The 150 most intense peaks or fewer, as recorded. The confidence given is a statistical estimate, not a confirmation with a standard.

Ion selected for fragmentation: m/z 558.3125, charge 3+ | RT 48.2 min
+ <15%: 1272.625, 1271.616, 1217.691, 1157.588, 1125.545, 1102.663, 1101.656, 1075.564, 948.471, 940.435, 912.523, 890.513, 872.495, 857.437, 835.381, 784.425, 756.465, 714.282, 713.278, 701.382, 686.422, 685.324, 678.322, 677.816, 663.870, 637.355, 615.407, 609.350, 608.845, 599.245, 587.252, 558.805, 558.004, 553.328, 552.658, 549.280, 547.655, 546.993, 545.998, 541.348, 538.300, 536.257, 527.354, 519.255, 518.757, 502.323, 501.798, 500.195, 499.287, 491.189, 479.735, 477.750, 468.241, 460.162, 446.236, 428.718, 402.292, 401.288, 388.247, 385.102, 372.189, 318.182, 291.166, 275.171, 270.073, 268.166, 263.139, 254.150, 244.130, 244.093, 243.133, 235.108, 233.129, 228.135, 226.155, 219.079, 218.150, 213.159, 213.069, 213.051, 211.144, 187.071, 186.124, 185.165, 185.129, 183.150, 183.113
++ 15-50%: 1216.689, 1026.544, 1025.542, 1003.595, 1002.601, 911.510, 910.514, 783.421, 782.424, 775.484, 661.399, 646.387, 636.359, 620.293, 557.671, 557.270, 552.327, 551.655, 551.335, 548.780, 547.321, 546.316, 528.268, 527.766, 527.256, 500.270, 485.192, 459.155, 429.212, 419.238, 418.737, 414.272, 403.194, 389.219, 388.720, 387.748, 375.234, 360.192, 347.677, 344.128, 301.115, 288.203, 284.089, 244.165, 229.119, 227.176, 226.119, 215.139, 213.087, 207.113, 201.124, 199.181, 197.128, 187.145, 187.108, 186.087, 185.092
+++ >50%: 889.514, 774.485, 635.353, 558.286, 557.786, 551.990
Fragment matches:
291.166	y3
661.399	y6
774.485	y7
387.748	y7++
889.514	y8
1002.601	y9
501.798	y9++
1101.656	y10
551.335	y10++
1216.689	y11
608.845	y11++
701.382	y13++
635.353	b12++
756.465	y7-H2O
872.495	y8-NH3
663.870	y12-H2O++
254.150	b3-H2O
244.165	a3
301.115	GQD internal
388.247	y7++ iso1
609.350	y11++ iso1
775.484	y7 iso1
890.513	y8 iso1
1102.663	y10 iso1
1217.691	y11 iso1
Suggested sequence: GTLGQDVIDIRTLGSK
P(correct): 0.99
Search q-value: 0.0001; Observed mass: 1671.916 Da; Order not fixed by the main ion series: G1-L3, G4-Q5, R11-T12, G14-K16

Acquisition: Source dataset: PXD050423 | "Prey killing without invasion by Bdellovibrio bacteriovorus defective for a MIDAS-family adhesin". Proteomics of empty E. coli prey bdelloplasts left after predation by a Bdellovibrio bacteriovorus mutant lacking the MIDAS adhesin gene bd0875. The aim was to show that predator proteins secreted during failed invasion remain in the dead prey. A single enriched sample was analysed. Conditions of this sample: organism: Escherichia coli prey with Bdellovibrio bacteriovorus predator; strain: B. bacteriovorus HD100 Δbd0875 on E. coli S17-1; material: empty bdelloplasts enriched by Percoll gradient; genotype: predator deletion of bd0875 (MIDAS adhesin). Proteins were cut into peptides with trypsin. The peptide ions were fragmented by HCD; the mass spectrometer was Q Exactive.